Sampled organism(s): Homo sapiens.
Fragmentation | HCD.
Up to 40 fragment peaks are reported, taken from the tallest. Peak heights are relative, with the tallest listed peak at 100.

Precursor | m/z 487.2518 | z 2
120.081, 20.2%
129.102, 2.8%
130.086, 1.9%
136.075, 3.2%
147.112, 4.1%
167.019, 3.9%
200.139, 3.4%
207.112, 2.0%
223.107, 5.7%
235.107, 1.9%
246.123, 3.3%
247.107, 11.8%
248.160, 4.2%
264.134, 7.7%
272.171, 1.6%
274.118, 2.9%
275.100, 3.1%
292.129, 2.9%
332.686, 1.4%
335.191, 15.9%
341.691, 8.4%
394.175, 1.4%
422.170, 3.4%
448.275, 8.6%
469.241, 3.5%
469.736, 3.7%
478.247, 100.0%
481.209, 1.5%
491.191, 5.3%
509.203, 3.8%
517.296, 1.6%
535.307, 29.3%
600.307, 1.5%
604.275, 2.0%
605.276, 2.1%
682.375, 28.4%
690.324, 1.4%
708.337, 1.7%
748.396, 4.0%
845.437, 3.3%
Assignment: QYFSLSTK [very high, 99%]
Calculated monoisotopic mass: 972.4916 Da; Precursor error: -2.7 ppm; Cleavages seen: 7 of 7; Species: Homo sapiens; Measured neutral mass: 972.489 Da
Peak identities: F immonium at 120.081; y1-H2O at 129.102; y1-NH3 at 130.086; Y immonium at 136.075; y1 at 147.112; int(FS-CO) at 207.112; int(FS) at 235.107; y2 at 248.160; a2 at 264.134; b2-H2O at 274.118; b2-NH3 at 275.100; b2 at 292.129; y6-H2O++ at 332.686; y3 at 335.191; y6++ at 341.691; b3-NH3 at 422.170; y4 at 448.275; prec-H2O++ at 478.247; b4-NH3 at 509.203; y5-H2O at 517.296; y5 at 535.307; y6 at 682.375; b6-H2O at 708.337; y7 at 845.437